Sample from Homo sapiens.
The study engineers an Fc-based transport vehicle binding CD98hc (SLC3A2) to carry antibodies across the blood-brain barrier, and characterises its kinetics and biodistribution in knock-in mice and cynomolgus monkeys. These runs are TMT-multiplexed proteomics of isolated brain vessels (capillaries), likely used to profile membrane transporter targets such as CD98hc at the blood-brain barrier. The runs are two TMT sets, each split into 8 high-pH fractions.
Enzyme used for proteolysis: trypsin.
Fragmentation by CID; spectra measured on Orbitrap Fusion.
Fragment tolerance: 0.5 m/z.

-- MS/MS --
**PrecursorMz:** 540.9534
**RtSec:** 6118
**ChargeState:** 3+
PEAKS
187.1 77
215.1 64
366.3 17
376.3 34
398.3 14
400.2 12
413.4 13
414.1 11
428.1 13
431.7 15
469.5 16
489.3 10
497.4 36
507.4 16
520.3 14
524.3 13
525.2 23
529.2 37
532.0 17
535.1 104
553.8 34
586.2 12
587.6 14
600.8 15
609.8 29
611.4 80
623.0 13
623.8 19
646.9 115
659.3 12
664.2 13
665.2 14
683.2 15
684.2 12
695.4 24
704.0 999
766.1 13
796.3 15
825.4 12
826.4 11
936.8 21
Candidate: TLNADLMMFAHK(tmt) - 0.99
Mods: a TMT 6/10/11-plex tag on K12
Molecular formula: C69[13C]4H118N17[15N]O19S2
Error: +1.1 ppm
Cleavages seen: 5 of 11
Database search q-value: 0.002
From protein: Laminin subunit alpha-2 (LAMA2, P24043)
Residues: 250-261
Taxon: Homo sapiens
Measured neutral mass: 1619.838 Da
What each peak is: 704.0 [y10(2+)]; 646.9 [y9(2+)]; 535.1 [parent-18(3+)]; 611.4 [y8(2+)]; 187.1 [a2]; 215.1 [b2]; 376.3 [y1]; 553.8 [y7(2+)]